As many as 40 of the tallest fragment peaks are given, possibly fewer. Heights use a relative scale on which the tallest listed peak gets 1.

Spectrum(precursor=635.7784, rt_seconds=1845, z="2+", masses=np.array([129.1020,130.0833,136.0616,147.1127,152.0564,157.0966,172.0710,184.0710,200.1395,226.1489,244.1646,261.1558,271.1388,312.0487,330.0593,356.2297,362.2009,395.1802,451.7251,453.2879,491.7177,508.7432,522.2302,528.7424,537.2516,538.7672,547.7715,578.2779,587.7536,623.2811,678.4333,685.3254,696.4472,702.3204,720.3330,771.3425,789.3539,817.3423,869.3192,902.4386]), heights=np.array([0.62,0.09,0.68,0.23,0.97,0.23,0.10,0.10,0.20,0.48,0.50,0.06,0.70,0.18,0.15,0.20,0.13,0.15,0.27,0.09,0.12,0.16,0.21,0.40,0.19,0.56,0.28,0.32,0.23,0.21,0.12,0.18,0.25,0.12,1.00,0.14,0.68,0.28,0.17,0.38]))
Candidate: VGNIS(+79.97)PTC(+57.02)TNK
ID confidence: 0.99
PTMs: phosphorylation on S5 and carbamidomethylation on C8 | Molecular formula: C48H84N15O21PS | Calculated mass: 1269.5425 Da | Intensity explained: 46% | Bonds covered: 8 of 10 | Source protein: RNA-binding protein 4 (RBM4, Q9BWF3) | Organism: Homo sapiens | Order not fixed by the main ion series: V1-G2, I4-S5
Peak assignments: 129.10 = a2+; 147.11 = y1+; 157.10 = b2+; 172.07 = internal-GN; 261.16 = y2+; 271.14 = b3+; 362.20 = y3+; 395.18 = y7-H3PO4++; 451.73 = y8-H3PO4++; 508.74 = y9-H3PO4++; 522.23 = y4+; 537.25 = y10-H3PO4++; 623.28 = y5+; 702.32 = y6-H2O+; 720.33 = y6+; 789.35 = y7-H3PO4+; 869.32 = y7-H2O+; 902.44 = y8-H3PO4+

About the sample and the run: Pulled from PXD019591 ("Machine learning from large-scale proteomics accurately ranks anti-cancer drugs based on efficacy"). The sample was obtained from Homo sapiens. Experimental condition: material: cancer cell line. The protease here was trypsin. The instrument in this experiment was Q Exactive Plus.